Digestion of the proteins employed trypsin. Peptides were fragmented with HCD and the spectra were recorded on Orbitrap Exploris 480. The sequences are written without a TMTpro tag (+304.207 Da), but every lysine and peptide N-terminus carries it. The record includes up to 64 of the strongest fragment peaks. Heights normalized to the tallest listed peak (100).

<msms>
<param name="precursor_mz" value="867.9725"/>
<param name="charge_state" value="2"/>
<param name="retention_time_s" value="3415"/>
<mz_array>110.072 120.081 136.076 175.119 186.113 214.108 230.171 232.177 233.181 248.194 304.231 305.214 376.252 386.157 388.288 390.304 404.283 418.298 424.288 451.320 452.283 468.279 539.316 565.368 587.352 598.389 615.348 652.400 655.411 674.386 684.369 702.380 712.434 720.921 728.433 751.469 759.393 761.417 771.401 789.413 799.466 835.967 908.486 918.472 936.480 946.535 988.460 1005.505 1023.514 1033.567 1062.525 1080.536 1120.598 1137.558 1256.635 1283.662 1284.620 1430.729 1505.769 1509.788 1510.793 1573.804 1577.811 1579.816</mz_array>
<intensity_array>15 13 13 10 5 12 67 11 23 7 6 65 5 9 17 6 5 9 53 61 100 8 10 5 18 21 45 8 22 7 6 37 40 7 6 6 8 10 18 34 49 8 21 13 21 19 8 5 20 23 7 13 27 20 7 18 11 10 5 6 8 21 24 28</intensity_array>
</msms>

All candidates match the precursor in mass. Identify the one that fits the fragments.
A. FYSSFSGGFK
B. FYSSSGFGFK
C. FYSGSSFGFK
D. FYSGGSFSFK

A fits best. b and y ions matched in the spectrum: 18 for A, 14 for B, 13 for C and 11 for D.

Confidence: confident
Matched peaks:
mz,ion
120.081,immonium F
136.076,immonium Y
305.214,whole tag
424.288,a1
451.320,y1
452.283,b1
587.352,a2
598.389,y2
615.348,b2
655.411,y3
674.386,a3
684.369,b3-H2O
702.380,b3
712.434,y4
761.417,a4
771.401,b4-H2O
789.413,b4
799.466,y5
908.486,a5
918.472,b5-H2O
936.480,b5
946.535,y6
1005.505,b6-H2O
1023.514,b6
1033.567,y7
1062.525,b7-H2O
1080.536,b7
1120.598,y8
1137.558,b8
1256.635,a9
1283.662,y9
1284.620,b9